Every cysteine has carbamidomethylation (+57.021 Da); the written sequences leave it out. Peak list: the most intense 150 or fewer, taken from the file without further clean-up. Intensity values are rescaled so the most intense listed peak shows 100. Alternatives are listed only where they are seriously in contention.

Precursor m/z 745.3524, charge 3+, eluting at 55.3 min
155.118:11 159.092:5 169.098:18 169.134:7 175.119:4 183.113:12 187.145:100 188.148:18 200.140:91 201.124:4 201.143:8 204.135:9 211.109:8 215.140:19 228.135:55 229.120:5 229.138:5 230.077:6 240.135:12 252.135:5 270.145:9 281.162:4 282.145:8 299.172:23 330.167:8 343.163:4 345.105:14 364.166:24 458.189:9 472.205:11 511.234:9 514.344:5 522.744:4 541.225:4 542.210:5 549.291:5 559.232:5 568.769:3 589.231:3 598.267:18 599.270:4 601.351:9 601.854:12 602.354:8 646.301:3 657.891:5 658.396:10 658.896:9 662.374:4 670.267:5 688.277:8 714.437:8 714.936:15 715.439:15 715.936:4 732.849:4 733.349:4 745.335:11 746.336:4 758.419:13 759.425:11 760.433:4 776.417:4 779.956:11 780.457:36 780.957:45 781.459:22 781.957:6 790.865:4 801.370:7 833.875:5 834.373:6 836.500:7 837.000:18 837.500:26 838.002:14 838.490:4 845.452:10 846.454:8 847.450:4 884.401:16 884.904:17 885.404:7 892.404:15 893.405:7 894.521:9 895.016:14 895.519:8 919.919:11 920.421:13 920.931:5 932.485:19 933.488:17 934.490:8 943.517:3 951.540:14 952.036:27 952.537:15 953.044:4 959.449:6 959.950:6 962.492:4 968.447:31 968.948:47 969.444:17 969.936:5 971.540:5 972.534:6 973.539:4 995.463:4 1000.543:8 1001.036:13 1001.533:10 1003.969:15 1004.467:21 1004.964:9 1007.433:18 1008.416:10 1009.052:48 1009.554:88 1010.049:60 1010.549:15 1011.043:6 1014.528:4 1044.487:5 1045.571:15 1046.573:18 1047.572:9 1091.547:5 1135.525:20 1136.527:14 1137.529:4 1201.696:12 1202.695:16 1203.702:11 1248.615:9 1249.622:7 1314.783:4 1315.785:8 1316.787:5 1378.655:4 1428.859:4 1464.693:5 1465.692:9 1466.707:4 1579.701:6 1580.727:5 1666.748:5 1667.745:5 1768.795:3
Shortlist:
1) NIAPATSDSEIKDFFSFCGK | 0.99
PTMs: only the fixed ones
Theoretical neutral mass: 2233.0361 Da
Share of listed intensity explained: 36%
Neutral mass: 2233.035 Da
Order taken from the database: N1-I2, S9-E10, G19-K20
Assignments: y2 at 204.14, y3 at 364.17, y4 at 511.23, y5 at 598.27, y7 at 892.40, y8 at 1007.43, y9 at 1135.53, y10 at 1248.62, y12 at 1464.69, y12²⁺ at 732.85, y13 at 1579.70, y14 at 1666.75, y14²⁺ at 833.88, y15²⁺ at 884.40, y16²⁺ at 919.92, y17²⁺ at 968.45, y18²⁺ at 1003.97, b2 at 228.14, b3 at 299.17, y17-H2O²⁺ at 959.45, b2-NH3 at 211.11, b3-H2O at 281.16, b3-NH3 at 282.15, a2 at 200.14, internal APA at 240.14, internal PAT-H2O at 252.14, internal PAT at 270.15, internal SEI at 330.17, internal PATSD at 472.21, internal FSFC at 542.21, a2+i at 201.14, b2+i at 229.14, y5+i at 599.27, y12²⁺+i at 733.35, y14²⁺+i at 834.37, y15²⁺+i at 884.90, y15²⁺+2i at 885.40, y7+i at 893.41, y16²⁺+i at 920.42, y17-H2O²⁺+i at 959.95, y17²⁺+i at 968.95, y17²⁺+2i at 969.44, y18²⁺+i at 1004.47, y18²⁺+2i at 1004.96, y9+i at 1136.53, y9+2i at 1137.53, y10+i at 1249.62, y12+i at 1465.69, y12+2i at 1466.71, y14+i at 1667.75

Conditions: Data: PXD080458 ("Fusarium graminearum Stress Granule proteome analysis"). Sampled organism(s): Fusarium graminearum. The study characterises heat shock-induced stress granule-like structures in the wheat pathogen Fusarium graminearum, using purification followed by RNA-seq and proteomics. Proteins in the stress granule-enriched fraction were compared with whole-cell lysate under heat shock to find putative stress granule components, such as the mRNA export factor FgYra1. Sample conditions: extract: stress granule-enriched fraction. enzyme=trypsin. For these measurements the instrument was Q Exactive.